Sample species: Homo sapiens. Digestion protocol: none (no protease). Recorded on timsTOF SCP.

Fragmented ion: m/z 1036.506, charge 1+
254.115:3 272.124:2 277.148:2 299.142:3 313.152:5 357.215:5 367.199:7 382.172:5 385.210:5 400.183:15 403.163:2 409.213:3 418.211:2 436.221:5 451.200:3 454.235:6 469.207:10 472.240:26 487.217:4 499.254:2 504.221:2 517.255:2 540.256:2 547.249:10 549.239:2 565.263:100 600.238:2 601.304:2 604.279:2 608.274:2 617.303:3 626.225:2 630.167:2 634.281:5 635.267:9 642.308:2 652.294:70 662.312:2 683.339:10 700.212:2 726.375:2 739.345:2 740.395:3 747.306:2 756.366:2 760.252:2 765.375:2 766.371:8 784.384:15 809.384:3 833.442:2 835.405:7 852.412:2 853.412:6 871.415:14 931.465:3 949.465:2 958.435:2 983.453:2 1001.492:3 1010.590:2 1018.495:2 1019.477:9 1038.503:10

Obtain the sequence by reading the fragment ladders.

Neutral precursor mass: 1035.499 Da, from m/z 1036.506 at charge 1+.

Starting from water plus a proton (19.018), the y series reads from the C-terminus:
y(n) 565.263: +546.245 = a gap (residues unknown)
y(n) 652.294: +87.031 = S
y(n) 765.375: +113.081 = L/I
y(n) 852.412: +87.037 = S
y(n) 949.465: +97.053 = P
Spacing between the final y ion and MH+: 87.04 = S

From the N-terminus, the b series, with one proton (1.007) as its origin:
b(n) 272.124: +271.117 = a mass that would fit D + R
b(n) 385.210: +113.086 = L/I
b(n) 472.240: +87.030 = S
b(n) 683.339: +211.099 = a mass that would fit N + P
b(n) 784.384: +101.045 = T
b(n) 871.415: +87.031 = S
What is left from the last b ion to MH+ less water: 147.08 = F

What the steps support is SPSLS{211.099}TSF; they leave the rest open. Mass does not tell L from I, so L stands for either.

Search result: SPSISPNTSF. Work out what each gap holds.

The gap of 211.099 is PN, calculated 211.096.
Its calculated mass is 1035.487 Da, and the precursor gives 1035.499.

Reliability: 99%
Annotated peaks:
565.263: y5
652.294: y6
472.240: b5
400.183: SPNT internal
784.384: b8
871.415: b9
547.249: y5-H2O
683.339: b7
1019.477: prec-NH3
635.267: y6-NH3
766.371: b8-H2O
853.412: b9-H2O
454.235: b5-H2O
634.281: y6-H2O
385.210: b4
313.152: PNT internal
357.215: a4
852.412: y8
1018.495: prec-H2O
765.375: y7
949.465: y9
272.124: b3